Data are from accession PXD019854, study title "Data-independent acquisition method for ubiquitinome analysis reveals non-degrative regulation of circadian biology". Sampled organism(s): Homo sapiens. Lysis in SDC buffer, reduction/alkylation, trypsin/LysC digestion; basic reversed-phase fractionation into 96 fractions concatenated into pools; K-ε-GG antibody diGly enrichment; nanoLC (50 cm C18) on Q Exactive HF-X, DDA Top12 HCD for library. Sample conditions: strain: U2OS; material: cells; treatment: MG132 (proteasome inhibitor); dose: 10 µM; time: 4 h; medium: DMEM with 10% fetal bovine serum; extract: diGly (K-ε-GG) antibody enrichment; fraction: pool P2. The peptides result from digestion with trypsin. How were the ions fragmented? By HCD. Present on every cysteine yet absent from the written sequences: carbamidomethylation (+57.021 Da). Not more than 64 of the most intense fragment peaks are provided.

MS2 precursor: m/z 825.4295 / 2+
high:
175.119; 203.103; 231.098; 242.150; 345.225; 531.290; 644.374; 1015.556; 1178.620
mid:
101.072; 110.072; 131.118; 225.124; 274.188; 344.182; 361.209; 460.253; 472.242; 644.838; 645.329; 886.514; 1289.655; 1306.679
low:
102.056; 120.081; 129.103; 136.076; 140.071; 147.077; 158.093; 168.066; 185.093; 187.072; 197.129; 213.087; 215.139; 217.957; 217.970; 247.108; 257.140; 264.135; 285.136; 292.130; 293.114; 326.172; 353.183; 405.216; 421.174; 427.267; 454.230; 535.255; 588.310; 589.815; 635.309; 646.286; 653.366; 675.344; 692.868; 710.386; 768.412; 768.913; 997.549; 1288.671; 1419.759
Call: TEIQYEK[+114.0429]LADAVR
Estimated confidence: very strong, 99%
Lower-ranked matches: none in contention
Modified residues: a diglycine remnant of ubiquitin on K7
Molecular formula: C71H116N20O25
Theoretical neutral mass: 1648.8420 Da
Share of listed intensity explained: 85%
Bond coverage: 11 of 12
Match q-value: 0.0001
From protein: WD repeat and FYVE domain-containing protein 3 (WDFY3, Q8IZQ1)
Location: 708-720
Measured neutral mass: 1648.844 Da
Order not fixed by the main ion series: T1-E2
Peak labels: 231.10 (b2), 345.23 (y3), 203.10 (a2), 1178.62 (y9), 531.29 (y5), 644.37 (y6), 242.15 (int. IQ), 175.12 (y1), 1015.56 (y8), 886.51 (y7), 344.18 (b3), 460.25 (y4), 644.84 (y10-H2O^2), 645.33 (y10-NH3^2), 1306.68 (y10), 472.24 (b4), 101.07 (imm. Q), 274.19 (y2), 1289.66 (y10-NH3), 136.08 (imm. Y), 326.17 (b3-H2O), 264.14 (int. QY-CO), 292.13 (int. QY), 213.09 (b2-H2O), 454.23 (b4-H2O), 710.39 (y11^2), 293.11 (int. YE), 535.26 (int. YEK[+114.0429]), 1419.76 (y11), 102.06 (imm. E), 589.82 (y9^2), 421.17 (int. QYE), 158.09 (y1-NH3), 1288.67 (y10-H2O), 997.55 (y8-H2O), 405.22 (int. IQY), 187.07 (int. AD), 635.31 (b5), 427.27 (int. K[+114.0429]LA)